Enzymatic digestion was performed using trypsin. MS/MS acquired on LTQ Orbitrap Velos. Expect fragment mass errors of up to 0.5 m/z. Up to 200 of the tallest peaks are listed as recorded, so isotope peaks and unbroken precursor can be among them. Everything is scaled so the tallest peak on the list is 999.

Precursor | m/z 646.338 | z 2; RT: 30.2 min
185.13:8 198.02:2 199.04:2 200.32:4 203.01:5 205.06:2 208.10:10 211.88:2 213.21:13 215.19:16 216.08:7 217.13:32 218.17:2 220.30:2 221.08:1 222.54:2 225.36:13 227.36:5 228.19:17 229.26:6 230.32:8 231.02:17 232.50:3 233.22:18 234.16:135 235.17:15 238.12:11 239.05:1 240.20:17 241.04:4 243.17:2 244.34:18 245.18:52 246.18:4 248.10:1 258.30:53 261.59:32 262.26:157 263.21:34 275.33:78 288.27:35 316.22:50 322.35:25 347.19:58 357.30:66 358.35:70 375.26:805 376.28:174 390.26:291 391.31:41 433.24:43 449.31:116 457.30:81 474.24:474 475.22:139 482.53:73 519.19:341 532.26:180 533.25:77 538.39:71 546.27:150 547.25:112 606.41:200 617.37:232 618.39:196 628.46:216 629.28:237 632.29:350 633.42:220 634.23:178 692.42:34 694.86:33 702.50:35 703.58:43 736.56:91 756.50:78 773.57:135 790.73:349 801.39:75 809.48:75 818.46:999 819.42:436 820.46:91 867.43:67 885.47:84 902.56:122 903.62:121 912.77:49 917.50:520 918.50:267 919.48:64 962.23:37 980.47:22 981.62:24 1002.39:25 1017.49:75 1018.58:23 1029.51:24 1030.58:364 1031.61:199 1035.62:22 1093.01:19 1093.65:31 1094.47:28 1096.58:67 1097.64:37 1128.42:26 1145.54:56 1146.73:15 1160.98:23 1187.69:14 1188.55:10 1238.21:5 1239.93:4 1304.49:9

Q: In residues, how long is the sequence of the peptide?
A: A total of 10 residues.

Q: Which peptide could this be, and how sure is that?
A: NFLVWLEDQK
Conf.: firm, 99%

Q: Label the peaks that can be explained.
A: 234.16 [a2] | 245.18 [b2-NH3] | 262.26 [b2] | 275.33 [y2] | 347.19 [a3] | 357.30 [b3-H2O] | 358.35 [b3-NH3] | 375.26 [b3] | 376.28 [b3 13C] | 390.26 [y3] | 391.31 [y3 13C] | 457.30 [b4-NH3] | 474.24 [b4] | 475.22 [b4 13C] | 519.19 [y4] | 632.29 [y5] | 756.50 [b6-NH3] | 773.57 [b6] | 801.39 [y6-NH3] | 818.46 [y6] | 819.42 [y6 13C] | 885.47 [b7-NH3] | 902.56 [b7] | 917.50 [y7] | 918.50 [y7 13C] | 1017.49 [b8] | 1018.58 [b8 13C] | 1030.58 [y8] | 1031.61 [y8 13C] | 1145.54 [b9] | 1146.73 [b9 13C]

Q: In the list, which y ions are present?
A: y2, y3, y4, y5, y6, y7 and y8.

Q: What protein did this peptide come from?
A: RNA transcription, translation and transport factor protein (rtraf, Q63ZS0), residues 27 to 36; it is shared, with other genes numbering 2.

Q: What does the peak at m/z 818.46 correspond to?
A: The m/z 818.46 peak is y6, meaning the last 6 residues (WLEDQK), charge 1+.

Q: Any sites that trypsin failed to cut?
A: No, none.